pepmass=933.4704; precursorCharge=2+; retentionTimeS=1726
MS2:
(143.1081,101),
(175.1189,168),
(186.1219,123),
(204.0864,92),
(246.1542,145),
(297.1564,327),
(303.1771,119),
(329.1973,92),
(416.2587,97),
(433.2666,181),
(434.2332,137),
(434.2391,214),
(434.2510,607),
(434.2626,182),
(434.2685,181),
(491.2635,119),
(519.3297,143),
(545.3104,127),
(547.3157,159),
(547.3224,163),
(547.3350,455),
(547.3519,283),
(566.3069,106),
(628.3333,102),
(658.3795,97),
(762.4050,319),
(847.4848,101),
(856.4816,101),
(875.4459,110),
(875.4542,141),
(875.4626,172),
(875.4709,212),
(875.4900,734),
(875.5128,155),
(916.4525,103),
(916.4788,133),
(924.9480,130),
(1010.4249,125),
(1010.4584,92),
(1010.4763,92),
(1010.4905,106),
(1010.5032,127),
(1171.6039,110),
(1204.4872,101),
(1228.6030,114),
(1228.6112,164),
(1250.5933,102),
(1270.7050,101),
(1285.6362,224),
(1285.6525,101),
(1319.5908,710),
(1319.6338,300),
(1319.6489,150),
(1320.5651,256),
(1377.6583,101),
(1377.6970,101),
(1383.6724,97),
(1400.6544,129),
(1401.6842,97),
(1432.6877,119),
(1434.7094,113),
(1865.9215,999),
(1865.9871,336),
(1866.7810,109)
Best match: (itraq8)-ELPPDQAEYC(cam)IAR (0.90)
PTMs: an iTRAQ 8-plex tag on the N-terminus and carbamidomethylation on C10
Elemental formula: C74[13C]7H128N21[15N]O26S
Monoisotopic mass: 1864.9296 Da
Explained intensity: 29%
Cleavages seen: 5 of 12
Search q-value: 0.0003
Peak labels:
ion	m/z
precursor	1865.9215
y11	1319.5908
b1	434.2510
b2	547.3350
y1	175.1189
y2	246.1542
precursor-NH3++	924.9480
y12	1432.6877
b5	856.4816
y8	1010.4763

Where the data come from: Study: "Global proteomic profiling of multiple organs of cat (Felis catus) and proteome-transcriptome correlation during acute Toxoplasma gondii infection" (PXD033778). Sampled organism(s): Felis catus. Sample details: time: 7 days post-infection. Proteins were cut into peptides with trypsin. What were the spectra measured on? TripleTOF 5600.